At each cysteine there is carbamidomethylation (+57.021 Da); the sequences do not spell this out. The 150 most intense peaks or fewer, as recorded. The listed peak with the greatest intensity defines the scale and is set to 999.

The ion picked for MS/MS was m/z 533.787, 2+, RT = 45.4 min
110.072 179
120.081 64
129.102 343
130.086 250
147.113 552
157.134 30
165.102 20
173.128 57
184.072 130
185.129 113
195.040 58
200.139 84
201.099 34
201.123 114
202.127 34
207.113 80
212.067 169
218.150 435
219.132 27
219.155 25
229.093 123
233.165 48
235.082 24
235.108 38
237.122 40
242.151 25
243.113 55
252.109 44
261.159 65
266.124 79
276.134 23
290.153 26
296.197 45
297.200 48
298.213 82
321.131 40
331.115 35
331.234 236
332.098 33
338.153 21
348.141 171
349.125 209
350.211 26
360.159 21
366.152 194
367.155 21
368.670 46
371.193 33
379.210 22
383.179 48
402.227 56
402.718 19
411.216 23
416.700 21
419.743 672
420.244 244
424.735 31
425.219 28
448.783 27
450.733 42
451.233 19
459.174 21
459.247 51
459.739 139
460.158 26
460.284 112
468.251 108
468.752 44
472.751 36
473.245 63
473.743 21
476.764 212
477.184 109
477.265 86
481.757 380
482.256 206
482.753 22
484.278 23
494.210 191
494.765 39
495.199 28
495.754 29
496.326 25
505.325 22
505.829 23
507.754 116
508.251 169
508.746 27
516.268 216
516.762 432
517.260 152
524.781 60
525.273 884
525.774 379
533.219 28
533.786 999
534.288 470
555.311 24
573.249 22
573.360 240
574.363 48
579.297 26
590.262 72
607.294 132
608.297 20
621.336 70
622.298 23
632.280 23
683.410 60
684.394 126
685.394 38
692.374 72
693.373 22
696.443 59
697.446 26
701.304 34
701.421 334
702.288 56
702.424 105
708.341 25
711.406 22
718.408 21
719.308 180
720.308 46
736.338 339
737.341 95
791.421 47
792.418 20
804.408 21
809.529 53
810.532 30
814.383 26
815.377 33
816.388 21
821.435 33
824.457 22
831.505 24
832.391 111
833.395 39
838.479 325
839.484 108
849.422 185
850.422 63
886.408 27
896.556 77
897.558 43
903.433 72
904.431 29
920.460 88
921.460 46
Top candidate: NNHQLELAK
Match probability: 0.99
Lower-ranked matches: none found
Modifications: none
Chemical formula: C45H75N15O15
Monoisotopic mass: 1065.5567 Da
Precursor neutral mass: 1065.559 Da
Annotation: 147.113 [y1], 218.150 [y2], 331.234 [y3], 573.360 [y5], 701.421 [y6], 838.479 [y7], 419.743 [y7++], 476.764 [y8++], 229.093 [b2], 366.152 [b3], 494.210 [b4], 607.294 [b5], 736.338 [b6], 368.670 [b6++], 849.422 [b7], 425.219 [b7++], 920.460 [b8], 129.102 [y1-H2O], 130.086 [y1-NH3], 200.139 [y2-H2O], 201.123 [y2-NH3], 683.410 [y6-H2O], 684.394 [y6-NH3], 468.251 [y8-NH3++], 212.067 [b2-NH3], 348.141 [b3-H2O], 349.125 [b3-NH3], 477.184 [b4-NH3], 590.262 [b5-NH3], 719.308 [b6-NH3], 360.159 [b6-NH3++], 832.391 [b7-NH3], 416.700 [b7-NH3++], 903.433 [b8-NH3], 201.099 [a2], 579.297 [a5], 708.341 [a6], 524.781 [p-H2O++], 525.273 [p-NH3++], 533.786 [p++], 157.134 [internal LA-CO], 185.129 [internal LA], 242.151 [internal QL], 252.109 [internal NH], 266.124 [internal HQ], 371.193 [internal QLE], 379.210 [internal HQL], 484.278 [internal QLEL], 508.251 [internal HQLE], 110.072 [imm(H)], 202.127 [y2-NH3 isotope], 219.155 [y2 isotope], 367.155 [b3 isotope], 420.244 [y7++ isotope], 468.752 [y8-NH3++ isotope], 477.265 [y8++ isotope], 525.774 [p-NH3++ isotope], 534.288 [p++ isotope], 574.363 [y5 isotope], 608.297 [b5 isotope], 685.394 [y6-NH3 isotope], 702.424 [y6 isotope], 720.308 [b6-NH3 isotope], 737.341 [b6 isotope], 833.395 [b7-NH3 isotope], 839.484 [y7 isotope], 850.422 [b7 isotope], 904.431 [b8-NH3 isotope], 921.460 [b8 isotope]

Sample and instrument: Sample conditions: run type: standard. Tandem mass spectra were obtained by HCD. The sample consists of synthetic peptides.